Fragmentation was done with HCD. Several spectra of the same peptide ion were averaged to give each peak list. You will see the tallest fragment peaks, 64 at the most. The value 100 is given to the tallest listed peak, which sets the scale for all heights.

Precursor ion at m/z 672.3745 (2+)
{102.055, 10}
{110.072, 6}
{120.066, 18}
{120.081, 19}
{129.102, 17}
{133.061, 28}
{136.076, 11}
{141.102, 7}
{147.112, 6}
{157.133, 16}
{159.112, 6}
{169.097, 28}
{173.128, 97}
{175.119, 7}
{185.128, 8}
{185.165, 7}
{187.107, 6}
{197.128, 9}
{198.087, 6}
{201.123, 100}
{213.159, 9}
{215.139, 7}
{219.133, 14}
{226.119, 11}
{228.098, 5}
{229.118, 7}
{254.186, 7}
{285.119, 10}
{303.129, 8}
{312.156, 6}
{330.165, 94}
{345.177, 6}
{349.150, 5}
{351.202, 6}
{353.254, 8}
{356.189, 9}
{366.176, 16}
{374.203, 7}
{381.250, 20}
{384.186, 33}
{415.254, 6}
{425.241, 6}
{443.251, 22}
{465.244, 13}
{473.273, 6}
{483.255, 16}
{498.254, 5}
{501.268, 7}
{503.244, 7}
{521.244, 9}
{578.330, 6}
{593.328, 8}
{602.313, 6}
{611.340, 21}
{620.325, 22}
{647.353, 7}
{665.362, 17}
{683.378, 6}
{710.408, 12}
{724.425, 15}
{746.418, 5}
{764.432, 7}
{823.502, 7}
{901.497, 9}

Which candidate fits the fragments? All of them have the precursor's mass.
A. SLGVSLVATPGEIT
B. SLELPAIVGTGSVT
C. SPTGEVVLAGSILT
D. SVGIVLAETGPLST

(B)

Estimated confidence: 0.99
Identified fragments:
ion	m/z
b2	201.12
a2	173.13
b3	330.17
int. PA	169.10
y7	620.33
b4	443.25
b6	611.34
int. PAIV	381.25
y1	120.07
int. AI-CO	157.13
b7	724.43
y2	219.13
y1-H2O	102.06
int. IV	213.16
y10	901.50
b6-H2O	593.33
int. GTGS	303.13
int. AI	185.13
int. IV-CO	185.17
y6-H2O	503.24
int. PA-CO	141.10
a4	415.25
y7-H2O	602.31
int. SV	187.11
int. SV-CO	159.11
b3-H2O	312.16
b4-H2O	425.24
y4-H2O	345.18